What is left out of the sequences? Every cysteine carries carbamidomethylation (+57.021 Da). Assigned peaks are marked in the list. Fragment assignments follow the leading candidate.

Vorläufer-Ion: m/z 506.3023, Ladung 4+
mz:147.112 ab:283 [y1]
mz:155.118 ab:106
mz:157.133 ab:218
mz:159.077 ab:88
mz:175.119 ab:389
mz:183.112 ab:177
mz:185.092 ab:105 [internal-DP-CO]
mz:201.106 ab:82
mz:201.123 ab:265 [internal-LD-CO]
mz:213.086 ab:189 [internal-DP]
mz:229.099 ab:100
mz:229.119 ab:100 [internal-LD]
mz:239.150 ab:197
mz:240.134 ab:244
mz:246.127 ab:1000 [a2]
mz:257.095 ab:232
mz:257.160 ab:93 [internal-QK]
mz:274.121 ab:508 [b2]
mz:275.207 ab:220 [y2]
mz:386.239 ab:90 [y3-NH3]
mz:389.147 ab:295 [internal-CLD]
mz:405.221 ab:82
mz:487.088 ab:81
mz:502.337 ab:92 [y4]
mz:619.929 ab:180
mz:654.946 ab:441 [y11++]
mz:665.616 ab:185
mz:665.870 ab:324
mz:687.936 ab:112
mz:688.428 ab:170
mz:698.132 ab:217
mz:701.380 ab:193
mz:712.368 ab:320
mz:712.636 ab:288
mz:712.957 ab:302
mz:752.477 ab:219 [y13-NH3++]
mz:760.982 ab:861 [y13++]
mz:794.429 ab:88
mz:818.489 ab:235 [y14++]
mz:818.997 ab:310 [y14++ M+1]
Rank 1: ICLDPDAPRIKKIVQKK
Certainty: probable
PTMs: only the fixed ones; Theoretical neutral mass: 2021.1820 Da; Precursor error: -0.9 ppm; Matched intensity: 55%; Protein match: Platelet basic protein (PPBP, P02775); Location: 104-120; Species: Homo sapiens

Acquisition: The origin of the sample is Homo sapiens. Sample details: clinical group: rheumatoid arthritis; material: CD14+ monocytes; method: LC-MS/MS Q Exactive. Cleaved with trypsin. Fragmentation used: HCD.